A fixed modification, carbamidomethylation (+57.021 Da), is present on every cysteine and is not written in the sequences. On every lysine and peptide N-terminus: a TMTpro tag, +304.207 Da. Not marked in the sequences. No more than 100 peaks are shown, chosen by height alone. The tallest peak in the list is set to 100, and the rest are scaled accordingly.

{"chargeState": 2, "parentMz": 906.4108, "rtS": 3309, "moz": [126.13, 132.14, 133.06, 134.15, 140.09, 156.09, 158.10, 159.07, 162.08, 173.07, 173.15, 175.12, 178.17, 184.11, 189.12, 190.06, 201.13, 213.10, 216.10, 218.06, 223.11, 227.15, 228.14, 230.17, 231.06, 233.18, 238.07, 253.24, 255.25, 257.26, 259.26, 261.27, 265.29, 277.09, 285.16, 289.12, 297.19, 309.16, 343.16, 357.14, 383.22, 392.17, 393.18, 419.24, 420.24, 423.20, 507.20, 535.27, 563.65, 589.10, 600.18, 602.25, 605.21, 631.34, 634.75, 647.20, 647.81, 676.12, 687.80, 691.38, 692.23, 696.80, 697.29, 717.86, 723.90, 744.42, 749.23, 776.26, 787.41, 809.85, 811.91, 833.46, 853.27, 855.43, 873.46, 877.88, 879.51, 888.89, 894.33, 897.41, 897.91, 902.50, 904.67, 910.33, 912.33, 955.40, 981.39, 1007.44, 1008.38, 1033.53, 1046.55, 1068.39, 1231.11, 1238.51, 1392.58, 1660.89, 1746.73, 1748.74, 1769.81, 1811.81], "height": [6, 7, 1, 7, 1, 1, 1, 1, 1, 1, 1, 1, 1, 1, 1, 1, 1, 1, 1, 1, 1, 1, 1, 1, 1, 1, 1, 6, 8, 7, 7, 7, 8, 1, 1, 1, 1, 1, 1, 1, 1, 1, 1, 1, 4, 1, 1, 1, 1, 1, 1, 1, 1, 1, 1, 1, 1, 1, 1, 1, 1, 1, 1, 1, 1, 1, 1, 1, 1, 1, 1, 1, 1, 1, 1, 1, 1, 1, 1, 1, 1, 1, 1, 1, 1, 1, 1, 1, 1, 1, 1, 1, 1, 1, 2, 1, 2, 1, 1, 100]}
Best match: DPGGLSAGSGSDDGCR
Estimated confidence: 0.60
Other candidates: another sequence or form (prob. 0.40)
Identified fragments: y1 +R at 175.12; y3 +GC at 392.17; y4 +D at 507.20; y9 at 910.33; y10 +A at 981.39; y11 +S at 1068.39; y13 +GL at 1238.51; y15 +PG at 1392.58; y15^2 at 696.80; b1 +D at 420.24; b4 +PGG at 631.34; b5 +L at 744.42; b7 +SA at 902.50; b9 +GS at 1046.55; y1-17 at 158.10; y5-17 at 605.21; y6-17 at 692.23; y15-18^2 at 687.80; parent-18^2 at 897.41; parent at 1811.81; reporter ion at 126.13; reporter ion at 132.14; reporter ion at 134.15; parent-18^2 M+1 at 897.91

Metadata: Sample source (organism): Cricetulus griseus. The sample: run type: fraction series; strain: CHO-K1 GS; material: cells; extract: tryptic peptides, high pH reversed-phase fraction; fraction: fraction 1. Digest: trypsin. Data were collected on timsTOF Pro.